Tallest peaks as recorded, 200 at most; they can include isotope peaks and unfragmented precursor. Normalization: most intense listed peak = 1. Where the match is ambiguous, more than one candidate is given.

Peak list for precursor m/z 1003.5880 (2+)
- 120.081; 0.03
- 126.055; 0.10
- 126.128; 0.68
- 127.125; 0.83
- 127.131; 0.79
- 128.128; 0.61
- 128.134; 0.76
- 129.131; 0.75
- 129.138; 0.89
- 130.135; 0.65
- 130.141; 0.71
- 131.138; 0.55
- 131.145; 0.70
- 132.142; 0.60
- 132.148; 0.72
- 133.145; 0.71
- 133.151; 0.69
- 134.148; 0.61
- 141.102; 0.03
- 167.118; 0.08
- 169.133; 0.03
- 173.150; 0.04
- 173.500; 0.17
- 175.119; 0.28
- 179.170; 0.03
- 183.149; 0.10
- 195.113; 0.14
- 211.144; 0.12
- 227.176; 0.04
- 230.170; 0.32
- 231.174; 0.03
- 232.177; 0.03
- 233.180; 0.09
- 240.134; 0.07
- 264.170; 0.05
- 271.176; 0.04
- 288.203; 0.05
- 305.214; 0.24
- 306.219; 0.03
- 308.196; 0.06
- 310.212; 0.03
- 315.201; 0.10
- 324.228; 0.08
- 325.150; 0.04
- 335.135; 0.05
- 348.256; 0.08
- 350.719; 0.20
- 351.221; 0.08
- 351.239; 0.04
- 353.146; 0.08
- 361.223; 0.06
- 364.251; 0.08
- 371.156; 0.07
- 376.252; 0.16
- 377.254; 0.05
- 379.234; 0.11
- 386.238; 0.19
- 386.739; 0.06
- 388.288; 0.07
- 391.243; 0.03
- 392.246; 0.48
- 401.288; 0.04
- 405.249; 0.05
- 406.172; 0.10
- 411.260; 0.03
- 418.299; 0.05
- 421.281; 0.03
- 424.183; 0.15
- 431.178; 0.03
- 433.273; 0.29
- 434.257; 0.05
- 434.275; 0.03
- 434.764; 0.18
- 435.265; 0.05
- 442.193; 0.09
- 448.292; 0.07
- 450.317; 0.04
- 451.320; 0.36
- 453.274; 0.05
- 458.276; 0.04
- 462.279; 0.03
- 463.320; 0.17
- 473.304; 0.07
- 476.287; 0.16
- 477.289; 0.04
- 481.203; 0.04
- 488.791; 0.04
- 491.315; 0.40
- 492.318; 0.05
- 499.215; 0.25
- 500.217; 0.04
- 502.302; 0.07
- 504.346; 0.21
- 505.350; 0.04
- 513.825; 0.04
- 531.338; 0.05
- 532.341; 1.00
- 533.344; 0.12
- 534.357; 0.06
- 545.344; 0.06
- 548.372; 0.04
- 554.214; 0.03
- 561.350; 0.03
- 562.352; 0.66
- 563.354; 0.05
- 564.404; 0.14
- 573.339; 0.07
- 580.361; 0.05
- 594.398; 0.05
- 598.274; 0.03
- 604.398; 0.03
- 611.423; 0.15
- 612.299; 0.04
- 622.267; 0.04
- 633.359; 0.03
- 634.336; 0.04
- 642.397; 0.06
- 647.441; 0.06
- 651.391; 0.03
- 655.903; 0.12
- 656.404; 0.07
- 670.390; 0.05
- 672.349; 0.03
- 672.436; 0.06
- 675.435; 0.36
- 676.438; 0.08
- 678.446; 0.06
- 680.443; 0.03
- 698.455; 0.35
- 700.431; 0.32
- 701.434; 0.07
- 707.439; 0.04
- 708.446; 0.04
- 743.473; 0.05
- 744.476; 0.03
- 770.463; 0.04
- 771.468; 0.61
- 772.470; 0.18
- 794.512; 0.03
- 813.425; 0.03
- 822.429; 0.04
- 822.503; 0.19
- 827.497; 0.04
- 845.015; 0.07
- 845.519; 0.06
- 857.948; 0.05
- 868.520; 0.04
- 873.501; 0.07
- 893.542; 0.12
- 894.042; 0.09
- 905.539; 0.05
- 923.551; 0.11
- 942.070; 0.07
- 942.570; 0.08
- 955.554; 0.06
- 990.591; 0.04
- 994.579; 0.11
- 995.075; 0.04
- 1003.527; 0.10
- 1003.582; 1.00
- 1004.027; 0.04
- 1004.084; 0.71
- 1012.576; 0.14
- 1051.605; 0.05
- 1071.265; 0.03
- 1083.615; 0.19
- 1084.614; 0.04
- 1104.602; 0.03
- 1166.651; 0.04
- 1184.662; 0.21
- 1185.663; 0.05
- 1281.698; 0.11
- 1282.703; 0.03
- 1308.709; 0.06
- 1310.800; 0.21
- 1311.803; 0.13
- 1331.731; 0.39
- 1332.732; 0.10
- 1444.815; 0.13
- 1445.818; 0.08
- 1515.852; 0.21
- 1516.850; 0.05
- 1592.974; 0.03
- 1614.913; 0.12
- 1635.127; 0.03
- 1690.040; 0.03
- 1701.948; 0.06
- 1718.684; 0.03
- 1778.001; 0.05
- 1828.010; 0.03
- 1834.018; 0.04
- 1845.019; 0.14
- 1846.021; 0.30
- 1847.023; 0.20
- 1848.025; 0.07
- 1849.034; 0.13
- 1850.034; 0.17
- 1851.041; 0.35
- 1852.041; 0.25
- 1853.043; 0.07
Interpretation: [TMTpro]-SVAIFTAGQESPIILR - 99%
Mods: a TMTpro tag on the N-terminus
Chemical formula: C85[13C]7H153N21[15N]2O26
Calculated monoisotopic mass: 2005.1533 Da
Intensity explained: 61%
Observed mass: 2005.161 Da
Residues the ladder does not order: P12-I13
Identified fragments: imm F = 120.081, reporter = 126.128, reporter = 127.125, reporter = 127.131, reporter = 128.128, reporter = 128.134, reporter = 129.131, reporter = 129.138, reporter = 130.135, reporter = 130.141, reporter = 131.138, reporter = 131.145, reporter = 132.142, reporter = 132.148, reporter = 133.145, reporter = 133.151, reporter = 134.148, y1 = 175.119, y2-NH3 = 271.176, y2 = 288.203, cleaved tag = 305.214, cleaved tag iso1 = 306.219, int PII = 324.228, a1 = 364.251, b1 = 392.246, y3 = 401.288, int SPII = 411.260, int QESP = 442.193, a2 = 463.320, b2-H2O = 473.304, b2 = 491.315, b2 iso1 = 492.318, a3 = 534.357, b3 = 562.352, b3 iso1 = 563.354, y5-NH3 = 594.398, y5 = 611.423, a4 = 647.441, b4 = 675.435, b4 iso1 = 676.438, y6-H2O = 680.443, y6 = 698.455, a5 = 794.512, b5 = 822.503, y7 = 827.497, b6-H2O = 905.539, b6 = 923.551, y8 = 955.554, b7 = 994.579, p^2 = 1003.582, p^2 iso1 = 1004.084, y9 = 1012.576, b8 = 1051.605, y10 = 1083.615, y10 iso1 = 1084.614, y11-H2O = 1166.651, y11 = 1184.662, y11 iso1 = 1185.663, b10 = 1308.709, y12 = 1331.731, y12 iso1 = 1332.732, y13 = 1444.815, y13 iso1 = 1445.818, y14 = 1515.852, y14 iso1 = 1516.850, y15 = 1614.913, b14-NH3 = 1701.948

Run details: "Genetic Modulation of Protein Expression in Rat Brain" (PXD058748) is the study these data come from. The sample was sourced from Rattus norvegicus. Recorded for this sample: material: whole brain. Protein cleavage by trypsin. Mass spectrometer Orbitrap Fusion, fragmentation HCD.